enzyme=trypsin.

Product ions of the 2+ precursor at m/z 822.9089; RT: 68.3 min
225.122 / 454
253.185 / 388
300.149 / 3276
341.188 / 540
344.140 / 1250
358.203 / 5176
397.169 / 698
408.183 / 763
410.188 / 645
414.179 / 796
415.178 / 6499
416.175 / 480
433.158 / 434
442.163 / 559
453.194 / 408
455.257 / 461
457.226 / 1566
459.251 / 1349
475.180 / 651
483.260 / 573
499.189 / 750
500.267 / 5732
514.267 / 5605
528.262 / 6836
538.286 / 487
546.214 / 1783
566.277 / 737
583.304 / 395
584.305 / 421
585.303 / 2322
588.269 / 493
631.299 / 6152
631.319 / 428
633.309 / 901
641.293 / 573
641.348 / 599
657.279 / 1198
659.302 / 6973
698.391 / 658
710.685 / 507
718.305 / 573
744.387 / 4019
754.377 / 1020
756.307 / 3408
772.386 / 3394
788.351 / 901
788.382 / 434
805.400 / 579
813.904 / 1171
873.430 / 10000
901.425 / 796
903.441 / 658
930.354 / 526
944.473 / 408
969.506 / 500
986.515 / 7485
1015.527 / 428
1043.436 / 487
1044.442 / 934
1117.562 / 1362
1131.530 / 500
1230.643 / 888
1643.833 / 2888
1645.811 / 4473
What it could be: {"ALDDLMIELDGTPNK": 0.99}
Calculated mass: 1643.8076 Da | Matched intensity: 66% | Backbone bonds with an ion: 9 of 14
Peaks accounted for:
- b3, 300.149
- y3-NH3, 341.188
- int(LDD), 344.140
- y3, 358.203
- b4-H2O, 397.169
- b4, 415.178
- int(LDDL), 457.226
- y4, 459.251
- int(DDLM), 475.180
- a5, 500.267
- b5, 528.262
- y6, 631.299
- b6-H2O, 641.293
- b6, 659.302
- y7, 744.387
- b7-H2O, 754.377
- b7, 772.386
- prec-H2O^2+, 813.904
- y8, 873.430
- b8, 901.425
- y9-NH3, 969.506
- y9, 986.515
- y10, 1117.562
- y11, 1230.643